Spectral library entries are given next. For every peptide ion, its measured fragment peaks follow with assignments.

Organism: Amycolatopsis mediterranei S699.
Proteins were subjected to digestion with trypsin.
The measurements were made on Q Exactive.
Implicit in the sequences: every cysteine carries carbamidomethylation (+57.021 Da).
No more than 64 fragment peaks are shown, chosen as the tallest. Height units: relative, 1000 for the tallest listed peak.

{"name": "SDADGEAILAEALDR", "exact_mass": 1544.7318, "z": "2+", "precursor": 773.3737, "productMz": [120.080, 159.092, 175.118, 178.053, 187.071, 203.066, 258.109, 274.102, 302.099, 324.866, 389.127, 474.267, 603.304, 646.230, 674.346, 787.428, 900.511, 971.551, 1100.586, 1157.601, 1272.633], "int": [121, 101, 267, 111, 86, 349, 78, 167, 93, 79, 106, 101, 139, 128, 603, 1000, 644, 803, 108, 371, 158], "label": ["", "", "y1", "", "internal DA", "b2", "internal GEA", "b3", "internal DAD", "", "b4", "y4", "y5", "b7", "y6", "y7", "y8", "y9", "y10", "y11", "y12"]}
Confidence: near certain